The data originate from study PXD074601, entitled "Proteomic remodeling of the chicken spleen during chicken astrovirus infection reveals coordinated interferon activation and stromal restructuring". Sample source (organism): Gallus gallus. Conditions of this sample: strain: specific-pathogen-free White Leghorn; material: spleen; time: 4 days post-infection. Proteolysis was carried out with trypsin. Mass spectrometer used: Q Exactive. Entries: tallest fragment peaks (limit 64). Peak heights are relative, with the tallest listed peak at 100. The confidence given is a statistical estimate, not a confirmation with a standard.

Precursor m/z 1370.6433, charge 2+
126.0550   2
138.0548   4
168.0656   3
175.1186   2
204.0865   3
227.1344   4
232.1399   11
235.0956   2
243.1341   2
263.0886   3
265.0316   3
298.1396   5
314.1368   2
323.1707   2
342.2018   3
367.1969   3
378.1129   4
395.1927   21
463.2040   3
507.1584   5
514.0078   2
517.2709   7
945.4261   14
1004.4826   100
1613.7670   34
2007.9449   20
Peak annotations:
175.1186: y1+
232.1399: y2+
243.1341: internal LE
263.0886: internal C(+45.99)L
265.0316: internal DC(+45.99)
298.1396: internal PAE
314.1368: internal PES
342.2018: b3+
378.1129: internal LDC(+45.99)
395.1927: internal EPPA
507.1584: internal DC(+45.99)LE
517.2709: y5+
945.4261: y9+
1004.4826: y20++
1613.7670: y16+
2007.9449: y20+
Ranking:
* LLDC(+45.99)LEPPAEPGVSTNLPESDAVDGR | highly likely, 90%
Modifications: methylthio (MMTS) blocking on C4 | Molecular formula: C115H186N30O43S2 | Theoretical neutral mass: 2739.2731 Da | Error: -0.4 ppm | Explained intensity: 89% | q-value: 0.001 | Protein match: Trafficking from ER to golgi regulator (TFG, A0A8V0XJ09) | Position in protein: 174-199 | Observed mass: 2739.272 Da